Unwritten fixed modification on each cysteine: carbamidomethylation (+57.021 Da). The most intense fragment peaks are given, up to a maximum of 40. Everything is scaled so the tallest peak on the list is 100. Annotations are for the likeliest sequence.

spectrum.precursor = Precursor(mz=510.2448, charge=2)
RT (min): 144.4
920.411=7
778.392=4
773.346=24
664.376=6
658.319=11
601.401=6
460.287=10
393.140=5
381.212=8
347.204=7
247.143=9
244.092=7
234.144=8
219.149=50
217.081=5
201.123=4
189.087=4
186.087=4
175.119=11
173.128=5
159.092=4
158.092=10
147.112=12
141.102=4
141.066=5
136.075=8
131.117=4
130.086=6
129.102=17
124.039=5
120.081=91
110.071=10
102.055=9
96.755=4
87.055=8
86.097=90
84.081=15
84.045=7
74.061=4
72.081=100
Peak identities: y1 +K at 147.112; y2 +S at 234.144; y3 +F at 381.212; y5 +YN at 658.319; y6 +D at 773.346; y7 +F at 920.411; b2 +VF at 247.143; y1-H2O at 129.102; y1-NH3 at 130.086; a2 at 219.149; int(DYN) at 393.140; Imm-V at 72.081; Imm-K-NH3 at 84.081; Imm-N at 87.055; Imm-F at 120.081; Imm-Y at 136.075
Matches:
#1 VFDYNFSK (confident)
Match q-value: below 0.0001; Source protein: Acetyl-coenzyme A synthetase (TRIADDRAFT_27464, B3S2N4); Observed mass: 1018.475 Da; Residues whose order the peaks leave open: Y4-N5

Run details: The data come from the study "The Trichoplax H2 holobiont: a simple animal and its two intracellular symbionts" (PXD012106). The sample is from Trichoplax sp. H2. Sample conditions: material: whole animals. The sample was digested using trypsin. Data were collected with HCD fragmentation on Q Exactive.